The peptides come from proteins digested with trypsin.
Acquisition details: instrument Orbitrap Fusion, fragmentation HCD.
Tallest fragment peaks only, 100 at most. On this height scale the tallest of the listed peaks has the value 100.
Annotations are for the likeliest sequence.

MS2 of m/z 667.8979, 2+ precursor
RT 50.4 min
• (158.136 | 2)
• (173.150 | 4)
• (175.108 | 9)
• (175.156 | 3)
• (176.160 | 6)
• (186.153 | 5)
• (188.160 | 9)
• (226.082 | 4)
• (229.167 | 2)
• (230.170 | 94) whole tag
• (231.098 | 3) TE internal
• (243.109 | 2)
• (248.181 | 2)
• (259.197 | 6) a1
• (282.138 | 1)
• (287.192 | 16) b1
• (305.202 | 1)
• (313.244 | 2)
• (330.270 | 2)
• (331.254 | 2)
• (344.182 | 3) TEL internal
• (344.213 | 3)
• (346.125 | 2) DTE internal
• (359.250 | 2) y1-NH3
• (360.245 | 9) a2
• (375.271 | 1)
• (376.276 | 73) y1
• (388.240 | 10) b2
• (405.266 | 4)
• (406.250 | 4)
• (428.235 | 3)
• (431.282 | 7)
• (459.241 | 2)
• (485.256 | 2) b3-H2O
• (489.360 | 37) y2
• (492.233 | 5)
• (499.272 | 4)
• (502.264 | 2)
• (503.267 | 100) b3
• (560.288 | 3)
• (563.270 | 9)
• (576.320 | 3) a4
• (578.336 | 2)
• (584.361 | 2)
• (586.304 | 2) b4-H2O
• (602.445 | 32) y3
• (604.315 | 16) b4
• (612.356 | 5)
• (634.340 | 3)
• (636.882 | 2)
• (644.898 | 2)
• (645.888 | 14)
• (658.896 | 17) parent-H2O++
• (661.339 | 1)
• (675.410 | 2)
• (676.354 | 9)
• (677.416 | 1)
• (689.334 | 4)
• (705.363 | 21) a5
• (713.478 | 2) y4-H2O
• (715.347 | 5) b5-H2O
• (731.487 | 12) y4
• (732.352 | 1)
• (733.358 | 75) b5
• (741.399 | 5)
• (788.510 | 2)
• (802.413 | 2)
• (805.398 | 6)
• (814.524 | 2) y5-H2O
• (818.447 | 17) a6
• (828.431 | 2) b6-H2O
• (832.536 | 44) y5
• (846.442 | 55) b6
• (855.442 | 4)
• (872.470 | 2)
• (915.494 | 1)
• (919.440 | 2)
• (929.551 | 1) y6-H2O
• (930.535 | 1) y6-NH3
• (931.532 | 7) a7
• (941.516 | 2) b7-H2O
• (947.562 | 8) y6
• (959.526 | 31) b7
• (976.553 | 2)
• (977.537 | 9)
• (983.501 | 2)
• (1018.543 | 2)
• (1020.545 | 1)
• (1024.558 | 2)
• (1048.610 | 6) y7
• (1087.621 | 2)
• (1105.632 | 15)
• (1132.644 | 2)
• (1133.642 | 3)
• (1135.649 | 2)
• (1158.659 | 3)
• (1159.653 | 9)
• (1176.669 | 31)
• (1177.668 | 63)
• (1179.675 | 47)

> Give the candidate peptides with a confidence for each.
1. [+229.1629]-GTDTELLK[+229.1629] [high]

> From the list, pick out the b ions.
b1, b2, b3, b4, b5, b6 and b7.

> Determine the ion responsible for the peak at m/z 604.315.
You are looking at b4 at m/z 604.315, which corresponds to the first 4 residues (GTDT), charge 1+.

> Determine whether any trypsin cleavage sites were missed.
Missed sites: 0.

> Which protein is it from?
Ubiquitin-like domain-containing CTD phosphatase 1 (Ublcp1, Q9XZ16), residues 281 to 288.